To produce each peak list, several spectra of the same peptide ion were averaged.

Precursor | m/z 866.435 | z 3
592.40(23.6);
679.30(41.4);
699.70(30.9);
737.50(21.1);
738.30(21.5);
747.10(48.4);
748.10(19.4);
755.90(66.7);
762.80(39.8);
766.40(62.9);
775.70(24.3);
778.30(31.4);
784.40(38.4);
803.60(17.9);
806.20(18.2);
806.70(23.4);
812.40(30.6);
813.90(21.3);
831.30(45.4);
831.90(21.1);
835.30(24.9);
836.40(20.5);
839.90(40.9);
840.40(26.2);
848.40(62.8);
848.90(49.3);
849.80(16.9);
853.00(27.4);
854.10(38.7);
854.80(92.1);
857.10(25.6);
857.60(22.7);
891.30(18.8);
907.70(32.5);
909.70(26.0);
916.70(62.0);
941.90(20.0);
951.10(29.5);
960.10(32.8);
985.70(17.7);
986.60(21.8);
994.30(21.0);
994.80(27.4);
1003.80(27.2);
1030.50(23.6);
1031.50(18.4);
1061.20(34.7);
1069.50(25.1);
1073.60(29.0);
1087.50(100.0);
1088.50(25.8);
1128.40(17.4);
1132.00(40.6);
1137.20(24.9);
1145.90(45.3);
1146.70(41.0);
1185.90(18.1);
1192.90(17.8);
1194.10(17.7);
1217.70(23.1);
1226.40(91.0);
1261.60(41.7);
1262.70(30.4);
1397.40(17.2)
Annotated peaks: 592.40: y5, 679.30: y6, 766.40: y7, 1030.50: y9, 1087.50: y10, 762.80: y14^2, 806.70: y15^2, 986.60: b9, 1073.60: b10, 699.70: b13^2, 755.90: b14^2, 784.40: b15^2, 916.70: b17^2, 960.10: b18^2, 1003.80: b19^2, 1061.20: b20^2, 1226.40: b23^2, 1069.50: y10-H2O, 857.10: b16-H2O^2, 951.10: b18-H2O^2, 1137.20: b22-H2O^2, 1031.50: y9 M+1, 1088.50: y10 M+1
Possible identities:
- ILTVATHYSSPNLLGYTSSDGLC[Carbamidomethyl]K - 0.99
Chemical formula: C114H181N29O38S
Theoretical neutral mass: 2596.2843 Da
Matched intensity: 42%
Backbone bonds with an ion: 10 of 23
Protein's organism: Schizosaccharomyces pombe
Residues whose order the peaks leave open: I1-S9, P11-L13, Y16-T17, G21-C23

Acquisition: Organism of origin: Schizosaccharomyces pombe. Dissociation method: CID. Fragment m/z values are accurate only to about 0.5.